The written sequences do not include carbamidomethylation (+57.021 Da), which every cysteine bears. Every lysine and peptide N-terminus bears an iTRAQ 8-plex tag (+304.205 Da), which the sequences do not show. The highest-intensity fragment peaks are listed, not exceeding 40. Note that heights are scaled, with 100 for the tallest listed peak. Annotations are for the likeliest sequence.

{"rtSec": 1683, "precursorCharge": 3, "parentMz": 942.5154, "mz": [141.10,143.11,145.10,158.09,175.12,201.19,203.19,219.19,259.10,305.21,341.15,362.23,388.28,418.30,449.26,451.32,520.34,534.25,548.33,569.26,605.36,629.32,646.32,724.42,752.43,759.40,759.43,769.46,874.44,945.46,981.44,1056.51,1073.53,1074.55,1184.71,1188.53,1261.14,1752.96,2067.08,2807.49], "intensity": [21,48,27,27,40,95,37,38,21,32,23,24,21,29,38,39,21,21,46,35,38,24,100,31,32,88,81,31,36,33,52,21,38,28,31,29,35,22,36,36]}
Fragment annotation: 646.32 [y5], 759.43 [y6 +I], 874.44 [y7 +D], 945.46 [y8 +A], 1073.53 [y9 +Q], 362.23 [b1 +G], 449.26 [b2 +S], 548.33 [b3 +V], 605.36 [b4 +G], 752.43 [b5 +F], 1184.71 [b6 +K], 1752.96 [b11], 2067.08 [b14 +QAD], 158.09 [y1-NH3], 1056.51 [y9-NH3], 520.34 [a3], 724.42 [a5], 305.21 [intact tag]
Call: GSVGFKPENLDQADIPSTWR
Posterior probability: 0.99
Mods: only the fixed ones; Error: +9.7 ppm; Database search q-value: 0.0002; Observed mass: 2824.524 Da; Order not fixed by the main ion series: P7-D11, P16-R20

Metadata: This one is from Arachis hypogaea. The sample: run type: fraction series; material: shell; extract: high-pH reversed-phase peptide fraction; itraq channels: mixed treatment conditions. The digesting enzyme was trypsin. The instrument used was TripleTOF 5600.